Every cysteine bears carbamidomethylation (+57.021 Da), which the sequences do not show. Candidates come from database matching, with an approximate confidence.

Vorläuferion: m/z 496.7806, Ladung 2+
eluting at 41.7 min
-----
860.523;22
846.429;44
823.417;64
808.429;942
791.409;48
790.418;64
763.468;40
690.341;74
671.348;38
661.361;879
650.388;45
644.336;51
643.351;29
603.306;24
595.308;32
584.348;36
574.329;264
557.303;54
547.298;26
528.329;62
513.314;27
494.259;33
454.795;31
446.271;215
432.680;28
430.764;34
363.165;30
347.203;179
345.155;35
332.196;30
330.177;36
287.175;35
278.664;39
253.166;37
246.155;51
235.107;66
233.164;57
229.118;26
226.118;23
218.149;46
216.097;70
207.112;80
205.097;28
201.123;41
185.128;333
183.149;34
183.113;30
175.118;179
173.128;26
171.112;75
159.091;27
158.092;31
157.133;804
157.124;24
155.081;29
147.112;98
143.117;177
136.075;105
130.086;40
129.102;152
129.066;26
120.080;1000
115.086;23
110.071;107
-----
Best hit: ALFSQVTAR
How sure: very high, 99%
Could also be: none
Chemical formula: C44H73N13O13
Monoisotopic mass: 991.5451 Da
Error: +1.6 ppm
Matched intensity: 75%
Bonds covered: 7 of 8
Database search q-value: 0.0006
Measured neutral mass: 991.547 Da
Residues the ladder does not order: A1-L2
Fragment matches: {"Imm-F": 120.080, "a2+": 157.133, "y1-NH3+": 158.092, "internal-VT-CO": 173.128, "y1+": 175.118, "internal-VT-H2O": 183.113, "b2+": 185.128, "internal-VT": 201.123, "internal-FS-CO": 207.112, "internal-SQ": 216.097, "internal-FS": 235.107, "y2+": 246.155, "y5-H2O++": 278.664, "y3-NH3+": 330.177, "b3+": 332.196, "internal-FSQ-H2O": 345.155, "y3+": 347.203, "internal-FSQ": 363.165, "y4+": 446.271, "y5-NH3+": 557.303, "y5+": 574.329, "y6-H2O+": 643.351, "y6-NH3+": 644.336, "y6+": 661.361, "y7-H2O+": 790.418, "y7-NH3+": 791.409, "y7+": 808.429}

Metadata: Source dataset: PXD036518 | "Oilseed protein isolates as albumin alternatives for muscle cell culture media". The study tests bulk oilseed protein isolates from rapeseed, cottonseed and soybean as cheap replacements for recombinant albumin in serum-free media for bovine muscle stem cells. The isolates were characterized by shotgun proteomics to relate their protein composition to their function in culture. For digestion, trypsin was used. Instrument and fragmentation method: Orbitrap Exploris 480, HCD.